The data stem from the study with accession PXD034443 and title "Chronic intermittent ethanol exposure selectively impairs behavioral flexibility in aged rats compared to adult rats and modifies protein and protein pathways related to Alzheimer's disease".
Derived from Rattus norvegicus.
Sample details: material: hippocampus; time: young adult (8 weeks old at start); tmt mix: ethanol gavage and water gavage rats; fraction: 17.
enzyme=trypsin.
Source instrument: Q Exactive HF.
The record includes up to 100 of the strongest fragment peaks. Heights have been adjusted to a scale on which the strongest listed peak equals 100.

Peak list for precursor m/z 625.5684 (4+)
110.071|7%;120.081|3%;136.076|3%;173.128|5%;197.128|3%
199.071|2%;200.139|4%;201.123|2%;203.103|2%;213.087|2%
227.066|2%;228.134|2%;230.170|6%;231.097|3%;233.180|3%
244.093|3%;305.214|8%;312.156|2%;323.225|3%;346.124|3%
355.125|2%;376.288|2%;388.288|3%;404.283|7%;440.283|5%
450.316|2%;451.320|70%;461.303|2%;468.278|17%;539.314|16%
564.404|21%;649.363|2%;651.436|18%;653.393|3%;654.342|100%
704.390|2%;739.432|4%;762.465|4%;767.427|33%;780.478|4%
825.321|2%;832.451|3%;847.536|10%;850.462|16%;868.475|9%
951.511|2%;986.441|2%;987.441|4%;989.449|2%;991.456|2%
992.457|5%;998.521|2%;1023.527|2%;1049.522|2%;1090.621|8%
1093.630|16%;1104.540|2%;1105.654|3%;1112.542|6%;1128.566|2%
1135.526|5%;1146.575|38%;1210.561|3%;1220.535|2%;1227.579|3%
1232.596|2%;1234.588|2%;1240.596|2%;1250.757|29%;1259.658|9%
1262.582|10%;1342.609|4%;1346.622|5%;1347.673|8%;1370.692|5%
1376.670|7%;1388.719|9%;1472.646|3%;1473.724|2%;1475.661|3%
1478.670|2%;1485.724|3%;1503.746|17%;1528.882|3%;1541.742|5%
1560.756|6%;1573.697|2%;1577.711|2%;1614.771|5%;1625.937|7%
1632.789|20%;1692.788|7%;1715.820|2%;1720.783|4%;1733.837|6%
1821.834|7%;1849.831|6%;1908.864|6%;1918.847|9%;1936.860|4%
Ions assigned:
y1 451.320
y2 564.404
y3 651.436
y6 1049.522
y7 1146.575
y8 1259.658
b1 468.278
b2 539.314
b3 654.342
b4 767.427
b5 868.475
b7 1112.542
b8 1240.596
y7-H2O 1128.566
y9-NH3 1370.692
y10-NH3 1485.724
y11-NH3 1614.771
y12-NH3 1715.820
b5-H2O 850.462
b14-NH3 1918.847
a1 440.283
a4 739.432
internal SL-CO 173.128
internal SL 201.123
internal TE-CO 203.103
internal TE-H2O 213.087
internal TE 231.097
internal DQ 244.093
internal TED 346.124
imm. Y 136.076
intact tag 305.214
Best candidate: (tmtpro)-YADLTEDQLPSC(cam)ESLK(tmtpro) with a sodium ion in place of a proton (+21.982 Da) (unlocalised) (probable, 90%)
Species: Rattus norvegicus